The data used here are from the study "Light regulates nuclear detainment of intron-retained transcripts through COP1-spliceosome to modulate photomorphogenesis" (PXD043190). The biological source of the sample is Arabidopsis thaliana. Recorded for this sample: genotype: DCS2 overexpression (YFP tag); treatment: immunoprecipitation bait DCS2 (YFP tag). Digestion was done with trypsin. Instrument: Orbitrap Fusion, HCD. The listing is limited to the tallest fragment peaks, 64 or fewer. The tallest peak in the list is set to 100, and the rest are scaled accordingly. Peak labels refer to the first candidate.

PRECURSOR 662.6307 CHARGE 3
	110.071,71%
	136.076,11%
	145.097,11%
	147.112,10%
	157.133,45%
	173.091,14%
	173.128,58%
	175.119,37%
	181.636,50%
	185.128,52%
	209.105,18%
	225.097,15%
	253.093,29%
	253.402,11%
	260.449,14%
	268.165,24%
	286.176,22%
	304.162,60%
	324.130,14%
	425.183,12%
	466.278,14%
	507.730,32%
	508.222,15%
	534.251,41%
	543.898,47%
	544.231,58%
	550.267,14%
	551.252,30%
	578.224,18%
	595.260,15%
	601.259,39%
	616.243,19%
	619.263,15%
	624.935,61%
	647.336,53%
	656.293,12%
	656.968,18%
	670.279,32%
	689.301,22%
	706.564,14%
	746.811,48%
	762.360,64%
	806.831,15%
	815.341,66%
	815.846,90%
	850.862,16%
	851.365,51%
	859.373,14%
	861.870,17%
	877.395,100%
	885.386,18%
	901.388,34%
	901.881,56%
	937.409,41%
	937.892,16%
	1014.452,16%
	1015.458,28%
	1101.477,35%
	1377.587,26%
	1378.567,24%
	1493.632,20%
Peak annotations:
ion	m/z
imm(H)	110.07
internal-AT-CO	145.10
a2	157.13
internal-AT	173.09
y1	175.12
b2	185.13
internal-AH	209.11
internal-SH	225.10
internal-HD	253.09
b3-H2O	268.17
b3	286.18
y2	304.16
internal-AHD	324.13
y8++	507.73
y4	534.25
y9++	551.25
y15+++	601.26
y16+++	624.94
y5	647.34
prec-NH3+++	656.97
b12++	670.28
y11++	689.30
y12++	746.81
y6	762.36
y13-NH3++	806.83
y13++	815.34
y13++ iso1	815.85
y14++	850.86
y7-H2O	859.37
y7	877.40
y15++	901.39
y8	1014.45
y9	1101.48
y11	1377.59
ID: IATAHDFESHDDITEER (very strong, 99%)
Theoretical neutral mass: 1984.8763 Da
Precursor mass error: -3.0 ppm
Matched intensity: 65%
Bonds covered: 14 of 16
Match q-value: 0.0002
Termini: one end was not made by the enzyme
Residues the ladder does not order: F7-E8, T14-E15